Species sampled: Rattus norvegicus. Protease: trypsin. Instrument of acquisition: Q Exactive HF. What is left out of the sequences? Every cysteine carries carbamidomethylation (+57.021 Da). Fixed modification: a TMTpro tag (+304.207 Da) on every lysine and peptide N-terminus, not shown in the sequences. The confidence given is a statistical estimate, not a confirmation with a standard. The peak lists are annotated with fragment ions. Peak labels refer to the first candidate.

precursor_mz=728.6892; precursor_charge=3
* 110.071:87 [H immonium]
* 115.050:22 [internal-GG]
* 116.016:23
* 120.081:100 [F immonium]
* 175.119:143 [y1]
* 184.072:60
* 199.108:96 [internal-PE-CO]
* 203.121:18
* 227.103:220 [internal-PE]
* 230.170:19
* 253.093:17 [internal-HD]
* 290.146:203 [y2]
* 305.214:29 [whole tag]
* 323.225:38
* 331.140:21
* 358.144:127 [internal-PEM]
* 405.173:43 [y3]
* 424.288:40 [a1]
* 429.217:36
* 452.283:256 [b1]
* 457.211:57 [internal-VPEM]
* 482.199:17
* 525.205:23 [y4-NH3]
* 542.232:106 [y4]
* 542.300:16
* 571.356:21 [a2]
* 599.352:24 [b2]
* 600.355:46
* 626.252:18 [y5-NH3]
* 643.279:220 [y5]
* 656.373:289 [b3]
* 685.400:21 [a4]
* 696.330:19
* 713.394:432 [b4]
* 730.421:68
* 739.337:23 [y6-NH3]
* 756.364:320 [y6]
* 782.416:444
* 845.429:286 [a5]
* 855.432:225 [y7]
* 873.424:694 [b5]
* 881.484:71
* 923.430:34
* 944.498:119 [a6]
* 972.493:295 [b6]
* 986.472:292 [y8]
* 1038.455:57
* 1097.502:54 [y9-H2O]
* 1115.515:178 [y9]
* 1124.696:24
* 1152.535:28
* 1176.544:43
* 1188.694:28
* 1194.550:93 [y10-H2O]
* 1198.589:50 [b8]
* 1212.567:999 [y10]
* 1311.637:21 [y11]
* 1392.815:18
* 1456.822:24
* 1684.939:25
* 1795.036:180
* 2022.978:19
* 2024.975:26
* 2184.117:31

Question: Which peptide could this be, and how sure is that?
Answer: FFGGCVPEMVLTHDDR
How sure: 99%

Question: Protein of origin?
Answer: Methionine--tRNA ligase, cytoplasmic (Mars1, D3Z941), residues 666 to 681.